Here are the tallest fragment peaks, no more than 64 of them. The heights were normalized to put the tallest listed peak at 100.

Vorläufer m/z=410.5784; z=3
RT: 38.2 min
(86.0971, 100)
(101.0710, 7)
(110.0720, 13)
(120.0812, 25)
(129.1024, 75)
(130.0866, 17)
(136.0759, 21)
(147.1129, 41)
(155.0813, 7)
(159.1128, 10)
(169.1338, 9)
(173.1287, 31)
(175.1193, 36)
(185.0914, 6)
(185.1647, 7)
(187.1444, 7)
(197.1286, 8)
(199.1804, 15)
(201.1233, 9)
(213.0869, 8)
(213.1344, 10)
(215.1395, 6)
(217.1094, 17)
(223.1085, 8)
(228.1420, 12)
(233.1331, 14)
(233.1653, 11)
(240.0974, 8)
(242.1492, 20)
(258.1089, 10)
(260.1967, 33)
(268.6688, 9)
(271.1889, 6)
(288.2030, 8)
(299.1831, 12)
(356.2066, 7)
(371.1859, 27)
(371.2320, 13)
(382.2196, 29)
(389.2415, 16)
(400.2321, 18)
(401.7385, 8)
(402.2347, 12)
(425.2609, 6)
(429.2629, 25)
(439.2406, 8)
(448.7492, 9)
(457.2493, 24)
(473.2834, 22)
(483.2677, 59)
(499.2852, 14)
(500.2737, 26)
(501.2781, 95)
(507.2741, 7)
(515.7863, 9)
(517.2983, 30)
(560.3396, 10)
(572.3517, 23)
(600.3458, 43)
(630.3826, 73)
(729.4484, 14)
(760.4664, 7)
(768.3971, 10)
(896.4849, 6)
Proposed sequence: RAATTVLQELK, 0.99
PTMs: none
Elemental formula: C53H96N16O17
Precursor error: -0.5 ppm
From protein: Double-stranded RNA-binding protein Staufen homolog 2 (Stau2, Q8CJ67)
Location: 263-273
Organism: Mus musculus
Neutral mass: 1228.713 Da
Order taken from the database: R1-A3
Marked peaks: {"86.0971": "L/I immonium", "101.0710": "Q immonium", "129.1024": "y_1-H2O+", "130.0866": "y_1-NH3+", "147.1129": "y_1+", "173.1287": "internal TV-CO", "201.1233": "internal TV", "240.0974": "internal QE-H2O", "242.1492": "internal LQ", "258.1089": "internal QE", "260.1967": "y_2+", "271.1889": "a_3+", "299.1831": "b_3+", "371.2320": "y_3-H2O+", "382.2196": "b_4-H2O+", "389.2415": "y_3+", "400.2321": "b_4+", "473.2834": "a_5+", "483.2677": "b_5-H2O+", "499.2852": "y_4-H2O+", "500.2737": "y_4-NH3+", "501.2781": "b_5+", "517.2983": "y_4+", "572.3517": "a_6+", "600.3458": "b_6+", "630.3826": "y_5+", "729.4484": "y_6+"}

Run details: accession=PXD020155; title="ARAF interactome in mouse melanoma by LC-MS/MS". The sample is from Mus musculus. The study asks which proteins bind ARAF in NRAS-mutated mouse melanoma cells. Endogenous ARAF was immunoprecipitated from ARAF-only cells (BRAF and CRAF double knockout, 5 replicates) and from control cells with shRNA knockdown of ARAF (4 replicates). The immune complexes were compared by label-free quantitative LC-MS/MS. Experimental condition: strain: NRAS-mutated mouse melanoma cells; material: cultured melanoma cells; medium: HAM F-12 with 10% fetal bovine serum; extract: anti-ARAF immunoprecipitation, on-bead tryptic digest. The sample was digested using trypsin. Instrument: Q Exactive HF-X (fragmentation by HCD).